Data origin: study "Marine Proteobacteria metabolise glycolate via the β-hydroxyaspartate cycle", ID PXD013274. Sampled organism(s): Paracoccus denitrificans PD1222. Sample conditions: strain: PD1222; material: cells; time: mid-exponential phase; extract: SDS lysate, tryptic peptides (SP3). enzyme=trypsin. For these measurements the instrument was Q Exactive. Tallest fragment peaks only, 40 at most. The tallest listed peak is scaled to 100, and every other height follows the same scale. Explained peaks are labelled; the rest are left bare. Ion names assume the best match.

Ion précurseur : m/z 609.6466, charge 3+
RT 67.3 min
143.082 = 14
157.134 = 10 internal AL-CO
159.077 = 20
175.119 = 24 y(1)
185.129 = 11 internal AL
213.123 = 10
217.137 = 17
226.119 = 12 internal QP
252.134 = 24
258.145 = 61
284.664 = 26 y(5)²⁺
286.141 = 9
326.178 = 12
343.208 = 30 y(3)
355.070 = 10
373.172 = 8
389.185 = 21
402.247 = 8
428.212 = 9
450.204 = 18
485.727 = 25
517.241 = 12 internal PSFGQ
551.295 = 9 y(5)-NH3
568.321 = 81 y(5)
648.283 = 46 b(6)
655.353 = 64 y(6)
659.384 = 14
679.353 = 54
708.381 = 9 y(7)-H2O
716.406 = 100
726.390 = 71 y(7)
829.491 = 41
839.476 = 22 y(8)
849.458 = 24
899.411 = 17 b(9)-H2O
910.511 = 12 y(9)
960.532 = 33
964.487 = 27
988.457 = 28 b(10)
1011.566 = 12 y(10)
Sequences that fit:
  MPSFGQPATALASPQPAR	secure, 99%
Modified residues: none | Formula: C80H127N23O24S | Calculated monoisotopic mass: 1825.9145 Da | Mass error: +1.9 ppm | Explained intensity: 47% | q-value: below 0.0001 | Protein: Homoserine dehydrogenase (Pden_3678, A1B8A1) | Protein positions: 333-350 | Species: Paracoccus denitrificans | Neutral mass: 1825.918 Da
Likely co-fragmented peptide: TGVMIGSGIGGLR [z=2] - 159.077 (b(2)) | 258.145 (b(3)) | 389.185 (b(4)) | 402.247 (y(4)) | 659.384 (y(7)) | 716.406 (y(8)) | 829.491 (y(9)) | 960.532 (y(10))